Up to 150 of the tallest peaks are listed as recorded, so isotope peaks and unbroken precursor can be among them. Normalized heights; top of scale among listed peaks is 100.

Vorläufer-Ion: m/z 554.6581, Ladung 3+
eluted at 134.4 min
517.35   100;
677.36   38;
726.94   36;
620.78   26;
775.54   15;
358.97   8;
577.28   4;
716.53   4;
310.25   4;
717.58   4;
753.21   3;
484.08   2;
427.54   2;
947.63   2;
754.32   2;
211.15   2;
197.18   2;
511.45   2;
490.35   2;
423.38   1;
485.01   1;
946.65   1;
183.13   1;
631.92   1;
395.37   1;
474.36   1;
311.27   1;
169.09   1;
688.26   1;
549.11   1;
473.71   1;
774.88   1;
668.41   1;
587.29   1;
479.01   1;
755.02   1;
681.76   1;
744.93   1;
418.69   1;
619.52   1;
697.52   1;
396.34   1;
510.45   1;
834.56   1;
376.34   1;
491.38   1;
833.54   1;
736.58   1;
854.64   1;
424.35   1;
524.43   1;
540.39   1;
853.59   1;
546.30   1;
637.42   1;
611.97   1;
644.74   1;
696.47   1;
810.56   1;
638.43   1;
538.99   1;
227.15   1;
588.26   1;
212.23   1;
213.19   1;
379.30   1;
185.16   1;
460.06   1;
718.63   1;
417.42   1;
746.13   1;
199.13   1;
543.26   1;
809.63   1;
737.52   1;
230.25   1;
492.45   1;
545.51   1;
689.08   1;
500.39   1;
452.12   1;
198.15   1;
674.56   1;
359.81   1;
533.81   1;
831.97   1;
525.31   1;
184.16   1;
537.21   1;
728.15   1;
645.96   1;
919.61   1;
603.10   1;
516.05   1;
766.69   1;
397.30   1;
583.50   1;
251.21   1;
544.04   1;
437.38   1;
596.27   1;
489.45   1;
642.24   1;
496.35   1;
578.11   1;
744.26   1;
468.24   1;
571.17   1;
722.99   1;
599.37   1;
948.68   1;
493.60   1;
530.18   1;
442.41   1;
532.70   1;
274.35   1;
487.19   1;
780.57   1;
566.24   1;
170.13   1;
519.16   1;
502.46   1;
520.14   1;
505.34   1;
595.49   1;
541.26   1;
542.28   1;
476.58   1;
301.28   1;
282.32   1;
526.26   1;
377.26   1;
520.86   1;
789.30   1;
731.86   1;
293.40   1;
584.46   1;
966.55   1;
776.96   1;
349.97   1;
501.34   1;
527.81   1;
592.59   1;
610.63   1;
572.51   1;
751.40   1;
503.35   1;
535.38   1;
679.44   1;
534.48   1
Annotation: 716.53 [y4] | 358.97 [y4^2] | 427.54 [y5^2] | 484.08 [y6^2] | 620.78 [y8^2] | 677.36 [y9^2] | 517.35 [y11^3] | 310.25 [b3]
First choice: IPVLSWIHPENK[+229.1629]
Estimated confidence: near certain, 99%
Monoisotopic mass: 1660.9504 Da | Precursor error: +1.3 ppm | Protein: Myotubularin (MTM1, Q13496) | Location: 225-236 | Organism: Homo sapiens | Residues the ladder does not order: P2-V3, S5-W6, P9-K12

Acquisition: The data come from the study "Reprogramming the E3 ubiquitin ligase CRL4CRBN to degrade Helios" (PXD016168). The material is from Homo sapiens. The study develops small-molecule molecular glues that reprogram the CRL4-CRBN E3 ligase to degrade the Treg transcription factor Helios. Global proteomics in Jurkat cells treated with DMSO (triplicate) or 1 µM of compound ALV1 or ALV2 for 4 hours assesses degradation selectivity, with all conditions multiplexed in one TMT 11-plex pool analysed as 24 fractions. Recorded for this sample: run type: fraction series; strain: Jurkat; material: cells; health: T-cell acute lymphoblastic leukemia cell line; time: 4 hours; tmt channels: vehicle (DMSO) x3, ALV1 1 µM, ALV2 1 µM; fraction: 12. Peptides were produced with trypsin as the protease. Spectra from Orbitrap Fusion Lumos, fragmentation method CID. Fragment m/z values are accurate only to about 0.5.